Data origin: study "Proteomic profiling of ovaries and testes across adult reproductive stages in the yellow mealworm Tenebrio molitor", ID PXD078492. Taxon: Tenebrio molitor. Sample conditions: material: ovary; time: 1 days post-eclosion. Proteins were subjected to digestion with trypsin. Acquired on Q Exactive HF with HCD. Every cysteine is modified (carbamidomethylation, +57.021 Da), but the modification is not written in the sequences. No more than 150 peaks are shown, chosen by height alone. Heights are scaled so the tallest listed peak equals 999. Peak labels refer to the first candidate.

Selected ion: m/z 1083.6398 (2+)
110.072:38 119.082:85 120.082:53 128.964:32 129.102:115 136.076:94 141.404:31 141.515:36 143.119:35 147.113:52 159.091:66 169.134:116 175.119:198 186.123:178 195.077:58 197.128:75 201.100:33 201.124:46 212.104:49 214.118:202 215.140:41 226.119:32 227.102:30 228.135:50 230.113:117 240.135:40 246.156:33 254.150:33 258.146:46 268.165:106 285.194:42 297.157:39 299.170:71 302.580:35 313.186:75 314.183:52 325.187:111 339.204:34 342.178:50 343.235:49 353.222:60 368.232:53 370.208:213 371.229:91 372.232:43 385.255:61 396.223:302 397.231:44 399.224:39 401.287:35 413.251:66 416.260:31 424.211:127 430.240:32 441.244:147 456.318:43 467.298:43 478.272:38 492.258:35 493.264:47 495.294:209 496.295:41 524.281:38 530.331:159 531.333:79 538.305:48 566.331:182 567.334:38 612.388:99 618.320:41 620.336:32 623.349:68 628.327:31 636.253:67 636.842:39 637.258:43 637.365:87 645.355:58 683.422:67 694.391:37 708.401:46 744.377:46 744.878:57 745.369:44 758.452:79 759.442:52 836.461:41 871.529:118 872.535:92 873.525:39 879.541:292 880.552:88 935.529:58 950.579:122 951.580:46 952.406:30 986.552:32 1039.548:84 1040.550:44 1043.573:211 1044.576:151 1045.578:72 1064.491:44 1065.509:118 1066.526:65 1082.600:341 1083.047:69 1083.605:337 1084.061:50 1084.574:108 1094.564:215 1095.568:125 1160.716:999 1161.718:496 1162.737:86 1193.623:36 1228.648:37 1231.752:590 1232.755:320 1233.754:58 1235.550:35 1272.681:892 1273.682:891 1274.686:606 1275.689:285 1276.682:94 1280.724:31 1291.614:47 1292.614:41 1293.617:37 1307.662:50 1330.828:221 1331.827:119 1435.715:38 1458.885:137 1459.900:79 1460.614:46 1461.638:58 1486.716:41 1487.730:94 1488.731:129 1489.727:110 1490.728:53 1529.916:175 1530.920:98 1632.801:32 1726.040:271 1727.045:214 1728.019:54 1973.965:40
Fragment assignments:
ion	m/z
y(1)+	175.119
y(2)+	246.156
y(4)+	416.260
y(6)+	612.388
y(7)+	683.422
y(9)+	879.541
y(10)+	950.579
y(12)+	1160.716
y(13)+	1231.752
y(14)+	1330.828
y(15)+	1458.885
y(16)+	1529.916
y(18)+	1726.040
b(3)+	214.118
b(4)+	313.186
b(5)+	370.208
b(6)+	441.244
b(7)+	538.305
b(8)+	637.365
b(9)+	708.401
b(10)+	836.461
b(11)+	935.529
a(3)+	186.123
a(4)+	285.194
a(6)+	413.251
internal GAP	226.119
internal VGA	228.135
internal APV	268.165
internal VAQ	299.170
internal VGAP	325.187
internal APVA	339.204
internal PVAQ	396.223
internal PVAQV	495.294
internal PVAQVA	566.331
internal PVAQV isotope	496.295
internal PVAQVA isotope	567.334
y(9)+ isotope	880.552
y(10)+ isotope	951.580
y(12)+ isotope	1161.718
y(13)+ isotope	1232.755
y(13)+ 2nd isotope	1233.754
y(14)+ isotope	1331.827
y(15)+ isotope	1459.900
y(16)+ isotope	1530.920
y(18)+ isotope	1727.045
What it could be:
- GGVVGAPVAQVAPIAPVAPVAVAR (prob. 0.99)
Mods: none
Formula: C99H168N28O26
Calculated mass: 2165.2685 Da
Precursor error: -1.6 ppm
Source protein: Uncharacterized protein (GEV33_006682, A0A8J6HK45)
Protein's organism: Tenebrio molitor
Order taken from the database: G1-V3, P13-I14, P16-V17, P19-V20, A21-V22